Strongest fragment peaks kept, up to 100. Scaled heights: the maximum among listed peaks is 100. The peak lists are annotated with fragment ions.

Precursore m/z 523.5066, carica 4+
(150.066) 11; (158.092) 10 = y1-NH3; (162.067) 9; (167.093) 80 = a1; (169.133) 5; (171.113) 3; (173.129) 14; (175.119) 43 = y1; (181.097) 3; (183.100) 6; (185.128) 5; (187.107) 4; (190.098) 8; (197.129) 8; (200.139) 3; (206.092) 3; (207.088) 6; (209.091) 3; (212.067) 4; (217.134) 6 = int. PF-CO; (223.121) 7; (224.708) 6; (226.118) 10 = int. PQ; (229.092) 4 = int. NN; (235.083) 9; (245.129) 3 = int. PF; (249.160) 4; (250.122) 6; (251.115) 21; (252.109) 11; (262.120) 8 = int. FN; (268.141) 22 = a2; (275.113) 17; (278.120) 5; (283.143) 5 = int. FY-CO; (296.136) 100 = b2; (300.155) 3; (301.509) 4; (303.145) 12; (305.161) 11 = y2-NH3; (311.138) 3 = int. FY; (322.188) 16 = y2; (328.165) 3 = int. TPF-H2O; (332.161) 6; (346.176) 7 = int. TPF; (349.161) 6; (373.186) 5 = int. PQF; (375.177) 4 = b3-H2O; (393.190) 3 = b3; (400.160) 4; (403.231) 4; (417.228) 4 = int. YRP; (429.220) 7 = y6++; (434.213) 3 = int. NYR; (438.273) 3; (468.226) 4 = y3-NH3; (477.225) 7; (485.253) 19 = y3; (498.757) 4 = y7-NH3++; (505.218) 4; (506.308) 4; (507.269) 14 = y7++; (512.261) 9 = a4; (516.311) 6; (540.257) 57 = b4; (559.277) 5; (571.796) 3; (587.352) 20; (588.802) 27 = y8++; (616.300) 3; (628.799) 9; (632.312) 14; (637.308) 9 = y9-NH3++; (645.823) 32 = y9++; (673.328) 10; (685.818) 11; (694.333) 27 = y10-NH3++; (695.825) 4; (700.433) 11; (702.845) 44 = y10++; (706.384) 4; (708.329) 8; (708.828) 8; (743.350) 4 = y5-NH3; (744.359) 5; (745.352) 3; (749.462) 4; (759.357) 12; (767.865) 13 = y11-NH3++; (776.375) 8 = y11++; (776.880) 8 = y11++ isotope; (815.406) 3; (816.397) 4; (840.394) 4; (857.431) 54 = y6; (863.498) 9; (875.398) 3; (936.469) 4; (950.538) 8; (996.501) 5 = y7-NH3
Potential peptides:
  (+57.02)-HTPFFNNYRPQFYFR (moderate)
  H(+57.02)TPFFNNYRPQFYFR (very weak)
The site of the modification is ambiguous.
Measured neutral mass: 2089.997 Da

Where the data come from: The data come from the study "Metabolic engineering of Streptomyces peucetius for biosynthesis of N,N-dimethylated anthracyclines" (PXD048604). In terms of species, the sample is from Streptomyces peucetius subsp. caesius. The digesting enzyme was trypsin. Instrument: Q Exactive HF; fragmentation: HCD.